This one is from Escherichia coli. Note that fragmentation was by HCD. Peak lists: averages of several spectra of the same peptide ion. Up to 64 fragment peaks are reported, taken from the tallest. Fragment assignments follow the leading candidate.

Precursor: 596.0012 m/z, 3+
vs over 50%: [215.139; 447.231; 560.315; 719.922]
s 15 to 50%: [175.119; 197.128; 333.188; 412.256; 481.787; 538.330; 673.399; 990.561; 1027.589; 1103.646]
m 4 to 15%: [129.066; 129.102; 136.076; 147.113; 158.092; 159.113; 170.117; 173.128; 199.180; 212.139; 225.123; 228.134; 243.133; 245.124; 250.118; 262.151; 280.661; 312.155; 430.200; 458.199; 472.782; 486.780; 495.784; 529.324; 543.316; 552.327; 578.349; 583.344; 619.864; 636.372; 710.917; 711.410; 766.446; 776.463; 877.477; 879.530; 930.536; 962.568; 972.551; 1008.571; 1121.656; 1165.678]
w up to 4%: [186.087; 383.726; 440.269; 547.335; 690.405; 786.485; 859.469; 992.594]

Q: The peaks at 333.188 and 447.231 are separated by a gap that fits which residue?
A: Subtraction gives 114.043, which matches the residue mass of asparagine (N) (114.043).

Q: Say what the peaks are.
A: [(158.092, "y1-NH3"), (175.119, "y1"), (186.087, "int NA"), (215.139, "a2"), (225.123, "b2-H2O"), (228.134, "int IN"), (243.133, "b2"), (245.124, "y2-NH3"), (262.151, "y2"), (280.661, "y5²⁺"), (312.155, "b3-H2O"), (333.188, "y3"), (412.256, "int LINA"), (430.200, "y4-NH3"), (447.231, "y4"), (560.315, "y5"), (578.349, "y11²⁺"), (673.399, "y6"), (786.485, "y7"), (930.536, "y9"), (1027.589, "y10")]

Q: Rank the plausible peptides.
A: EISLM(cam)KPGSLLINASR - 0.98

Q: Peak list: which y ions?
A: y1, y2, y3, y4, y5, y6, y7, y9, y10 and y11.

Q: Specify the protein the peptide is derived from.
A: D-3-phosphoglycerate dehydrogenase (serA, P0A9T0), residues 225 to 240.